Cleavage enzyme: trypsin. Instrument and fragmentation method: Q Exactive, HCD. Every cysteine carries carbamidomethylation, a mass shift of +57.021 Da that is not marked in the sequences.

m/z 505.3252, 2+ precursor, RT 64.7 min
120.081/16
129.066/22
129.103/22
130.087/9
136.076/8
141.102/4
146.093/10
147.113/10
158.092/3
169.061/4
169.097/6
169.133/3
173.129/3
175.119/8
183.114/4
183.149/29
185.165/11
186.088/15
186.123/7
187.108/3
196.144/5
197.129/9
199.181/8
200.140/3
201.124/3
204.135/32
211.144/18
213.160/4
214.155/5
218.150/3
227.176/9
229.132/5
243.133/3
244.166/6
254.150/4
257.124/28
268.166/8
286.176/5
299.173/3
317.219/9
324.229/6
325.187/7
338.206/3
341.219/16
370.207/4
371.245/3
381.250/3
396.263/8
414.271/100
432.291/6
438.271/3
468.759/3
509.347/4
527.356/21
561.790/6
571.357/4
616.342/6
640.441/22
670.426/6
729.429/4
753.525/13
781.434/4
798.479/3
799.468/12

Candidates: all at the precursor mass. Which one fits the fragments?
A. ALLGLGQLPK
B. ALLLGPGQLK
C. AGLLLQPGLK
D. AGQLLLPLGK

D, AGQLLLPLGK. b and y ions matched in the spectrum: 2 for A, 1 for B, 4 for C and 10 for D.

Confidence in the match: very strong, 99%
Peak annotations:
147.11 y1
204.14 y2
317.22 y3
414.27 y4
527.36 y5
640.44 y6
753.53 y7
129.07 b2
257.12 b3
370.21 b4
129.10 y1-18
130.09 y1-17
186.12 y2-18
187.11 y2-17
396.26 y4-18
229.13 a3
158.09 int GQ-28
183.15 int LP-28
186.09 int GQ
199.18 int LL-28
211.14 int LP
227.18 int LL
268.17 int PLG
299.17 int GQL
324.23 int LLP
381.25 int LPLG